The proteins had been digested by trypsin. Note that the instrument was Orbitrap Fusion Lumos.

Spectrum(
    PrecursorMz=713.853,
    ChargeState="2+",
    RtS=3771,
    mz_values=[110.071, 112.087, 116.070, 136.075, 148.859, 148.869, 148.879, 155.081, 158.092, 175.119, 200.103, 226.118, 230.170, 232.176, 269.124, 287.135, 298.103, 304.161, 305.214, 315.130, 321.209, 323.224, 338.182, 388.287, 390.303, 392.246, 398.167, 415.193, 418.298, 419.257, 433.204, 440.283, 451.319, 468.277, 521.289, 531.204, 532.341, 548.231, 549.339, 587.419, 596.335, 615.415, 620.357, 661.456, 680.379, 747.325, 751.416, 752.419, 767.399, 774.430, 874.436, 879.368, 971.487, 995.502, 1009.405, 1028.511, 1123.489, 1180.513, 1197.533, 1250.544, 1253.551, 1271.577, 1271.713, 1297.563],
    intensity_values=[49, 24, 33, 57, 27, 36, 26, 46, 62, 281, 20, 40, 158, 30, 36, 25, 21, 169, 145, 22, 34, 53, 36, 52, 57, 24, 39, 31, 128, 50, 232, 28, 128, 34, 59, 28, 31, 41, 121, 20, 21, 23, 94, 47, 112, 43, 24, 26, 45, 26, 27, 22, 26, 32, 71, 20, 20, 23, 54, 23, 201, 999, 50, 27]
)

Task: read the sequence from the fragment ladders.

The neutral mass calculated from the precursor m/z 713.853 and charge 2+ is 1425.691 Da.

Here is the y series, read from the C-terminus and starting from water plus a proton (19.018):
y1 175.119: +156.101 = R
y2 304.161: +129.042 = E
y3 433.204: +129.043 = E
y4 548.231: +115.027 = D
y6 747.325: +199.094 = maybe A + Q; order not shown
y8 1009.405: +262.080 = maybe D + F, or D + M(+15.99), or M + M; order not shown
Remainder from the last y ion to MH+: 417.29 = L/I with the terminal +304.21

b ladder from the N-terminus, baseline proton = 1.007:
b1 418.298: +417.291 = L/I with the terminal +304.21
b2 549.339: +131.041 = M
b3 680.379: +131.040 = M
b4 751.416: +71.037 = A

Between the cleavages of b 751.416 and y 548.231, by the precursor mass: 128.06 = Q

Peptide matched to the spectrum: (+304.21)-LMMAQDEER, computed mass 1425.692 Da. Telling L from I takes more than these masses.

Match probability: 99%
Assignments: imm(R-NH3) 112.087, y1-NH3+ 158.092, y1+ 175.119, y2-NH3+ 287.135, y2+ 304.161, whole tag 305.214, AQD internal 315.130, a1+ 390.303, y3-H2O+ 415.193, b1+ 418.298, y3+ 433.204, y4-NH3+ 531.204, y4+ 548.231, b2+ 549.339, b3+ 680.379, y6+ 747.325, b4+ 751.416, y8+ 1009.405